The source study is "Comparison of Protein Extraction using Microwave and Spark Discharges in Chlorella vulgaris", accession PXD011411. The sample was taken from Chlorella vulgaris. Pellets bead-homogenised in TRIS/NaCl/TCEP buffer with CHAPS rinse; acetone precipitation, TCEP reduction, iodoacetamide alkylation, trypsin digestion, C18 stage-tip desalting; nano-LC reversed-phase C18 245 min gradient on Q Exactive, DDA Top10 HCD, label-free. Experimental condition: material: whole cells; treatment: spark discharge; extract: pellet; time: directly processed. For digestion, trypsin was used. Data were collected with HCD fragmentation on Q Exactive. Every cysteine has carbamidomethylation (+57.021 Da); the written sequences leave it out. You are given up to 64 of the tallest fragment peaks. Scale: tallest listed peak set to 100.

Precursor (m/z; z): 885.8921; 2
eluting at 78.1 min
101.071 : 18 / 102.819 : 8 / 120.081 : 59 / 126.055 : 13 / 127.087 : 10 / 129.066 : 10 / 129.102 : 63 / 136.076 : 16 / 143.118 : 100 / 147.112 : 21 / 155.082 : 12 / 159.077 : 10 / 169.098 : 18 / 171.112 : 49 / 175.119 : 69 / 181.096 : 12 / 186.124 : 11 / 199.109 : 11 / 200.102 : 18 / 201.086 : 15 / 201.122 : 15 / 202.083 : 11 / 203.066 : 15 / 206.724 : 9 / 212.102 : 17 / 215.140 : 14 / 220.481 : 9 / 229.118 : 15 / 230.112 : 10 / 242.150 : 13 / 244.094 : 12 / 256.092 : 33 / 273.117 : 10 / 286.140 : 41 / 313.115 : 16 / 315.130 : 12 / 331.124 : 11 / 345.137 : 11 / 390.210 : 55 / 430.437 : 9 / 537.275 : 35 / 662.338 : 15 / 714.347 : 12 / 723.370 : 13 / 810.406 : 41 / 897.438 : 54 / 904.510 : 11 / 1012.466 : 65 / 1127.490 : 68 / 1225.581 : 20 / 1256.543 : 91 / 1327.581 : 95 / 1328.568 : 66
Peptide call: GIDSAAEDDSSSVFGSAR, firm, 99%
Modifications: none
Molecular formula: C71H111N21O32
Monoisotopic mass: 1769.7704 Da
Mass error: -0.4 ppm
Matched intensity: 64%
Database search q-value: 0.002
Protein's organism: Chlorella vulgaris
Peak annotations:
| m/z | ion |
|---|---|
| 120.081 | imm. F |
| 143.118 | a2 |
| 159.077 | int SA |
| 171.112 | b2 |
| 175.119 | y1 |
| 201.086 | int AE |
| 201.122 | int ID-CO |
| 203.066 | int DS |
| 212.102 | int SAA-H2O |
| 229.118 | int ID |
| 230.112 | int SAA |
| 286.140 | b3 |
| 345.137 | int DSAA |
| 390.210 | y4 |
| 537.275 | y5 |
| 723.370 | y7 |
| 810.406 | y8 |
| 897.438 | y9 |
| 1012.466 | y10 |
| 1127.490 | y11 |
| 1256.543 | y12 |
| 1327.581 | y13 |